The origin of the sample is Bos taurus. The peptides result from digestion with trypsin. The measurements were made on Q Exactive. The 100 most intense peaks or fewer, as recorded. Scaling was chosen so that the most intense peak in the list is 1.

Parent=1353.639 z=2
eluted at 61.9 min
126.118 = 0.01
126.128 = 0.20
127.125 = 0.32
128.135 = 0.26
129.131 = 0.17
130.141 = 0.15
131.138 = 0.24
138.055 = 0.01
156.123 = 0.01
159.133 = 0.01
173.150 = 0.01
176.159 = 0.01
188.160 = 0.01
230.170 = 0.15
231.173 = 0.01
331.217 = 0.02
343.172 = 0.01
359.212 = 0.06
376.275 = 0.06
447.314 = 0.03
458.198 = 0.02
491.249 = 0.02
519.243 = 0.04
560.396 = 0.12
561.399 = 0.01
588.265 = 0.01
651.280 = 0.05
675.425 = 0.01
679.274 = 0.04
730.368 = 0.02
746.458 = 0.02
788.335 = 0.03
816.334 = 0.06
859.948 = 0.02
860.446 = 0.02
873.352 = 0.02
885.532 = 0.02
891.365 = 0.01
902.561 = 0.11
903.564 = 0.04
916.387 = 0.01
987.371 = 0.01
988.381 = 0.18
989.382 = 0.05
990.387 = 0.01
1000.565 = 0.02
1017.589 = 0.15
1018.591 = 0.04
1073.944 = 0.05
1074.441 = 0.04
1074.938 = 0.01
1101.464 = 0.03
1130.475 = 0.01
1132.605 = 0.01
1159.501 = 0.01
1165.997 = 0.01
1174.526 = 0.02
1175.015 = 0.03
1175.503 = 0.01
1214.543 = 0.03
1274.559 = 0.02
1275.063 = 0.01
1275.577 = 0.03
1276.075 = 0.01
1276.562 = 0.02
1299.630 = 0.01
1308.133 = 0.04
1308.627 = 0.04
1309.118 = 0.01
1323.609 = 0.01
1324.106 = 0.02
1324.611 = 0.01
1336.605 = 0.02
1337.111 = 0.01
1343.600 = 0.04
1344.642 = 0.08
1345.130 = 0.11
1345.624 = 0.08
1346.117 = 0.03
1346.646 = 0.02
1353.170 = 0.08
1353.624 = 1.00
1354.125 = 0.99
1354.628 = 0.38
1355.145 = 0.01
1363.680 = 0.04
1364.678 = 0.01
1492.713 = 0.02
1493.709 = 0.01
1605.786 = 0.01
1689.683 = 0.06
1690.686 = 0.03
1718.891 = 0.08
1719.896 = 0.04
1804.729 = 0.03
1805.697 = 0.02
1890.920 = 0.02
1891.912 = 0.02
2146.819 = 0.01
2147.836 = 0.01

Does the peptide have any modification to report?
Yes. Present: a TMT 6/10/11-plex tag on the N-terminus, carbamidomethylation on C2, carbamidomethylation on C3, carbamidomethylation on C10 and a TMT 6/10/11-plex tag on K19.

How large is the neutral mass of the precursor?
Taking the proton mass 1.00728 off the m/z and then multiplying by 2 gives 2705.263 Da.

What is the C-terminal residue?
Lysine, symbol K.

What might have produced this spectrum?
[TMT6plex]-EC[Carbamidomethyl]C[Carbamidomethyl]HGDLLEC[Carbamidomethyl]ADDRADLAK[TMT6plex], 99%

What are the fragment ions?
y1 +K[TMT6plex] = 376.275 | y2 +A = 447.314 | y3 +L = 560.396 | y4 +D = 675.425 | y5 +A = 746.458 | y6 +R = 902.561 | y7 +D = 1017.589 | y8 +D = 1132.605 | y10 +C[Carbamidomethyl]A = 1363.680 | y11 +E = 1492.713 | y12 +L = 1605.786 | y13 +L = 1718.891 | y13++ = 859.948 | y15 +GD = 1890.920 | y18++ +C[Carbamidomethyl]C[Carbamidomethyl]H = 1174.526 | b1 +[TMT6plex]-E = 359.212 | b2 +C[Carbamidomethyl] = 519.243 | b3 +C[Carbamidomethyl] = 679.274 | b4 +H = 816.334 | b5 +G = 873.352 | b6 +D = 988.381 | b7 +L = 1101.464 | b8 +L = 1214.543 | b9 +E = 1343.600 | b12 +C[Carbamidomethyl]AD = 1689.683 | b13 +D = 1804.729 | b16++ +RAD = 1073.944 | b17++ +L = 1130.475 | b18++ +A = 1165.997 | y6-NH3 = 885.532 | y7-NH3 = 1000.565 | y10-NH3 = 1346.646 | a1 = 331.217 | a2 = 491.249 | a3 = 651.280 | a4 = 788.335 | p-H2O++ = 1344.642 | internal DRA = 343.172 | internal ADDR = 458.198 | tag ion = 230.170 | reporter = 126.118 | reporter = 126.128 | reporter = 127.125 | reporter = 128.135 | reporter = 129.131 | reporter = 130.141 | reporter = 131.138 | tag ion M+1 = 231.173 | y3 M+1 = 561.399 | y13++ M+1 = 860.446 | y6 M+1 = 903.564 | b6 M+1 = 989.382 | b6 M+2 = 990.387 | y7 M+1 = 1018.591 | b16++ M+1 = 1074.441 | b16++ M+2 = 1074.938 | y10 M+1 = 1364.678 | y11 M+1 = 1493.709 | b12 M+1 = 1690.686 | y13 M+1 = 1719.896 | y15 M+1 = 1891.912

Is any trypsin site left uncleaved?
Yes; the enzyme missed 1, after R14.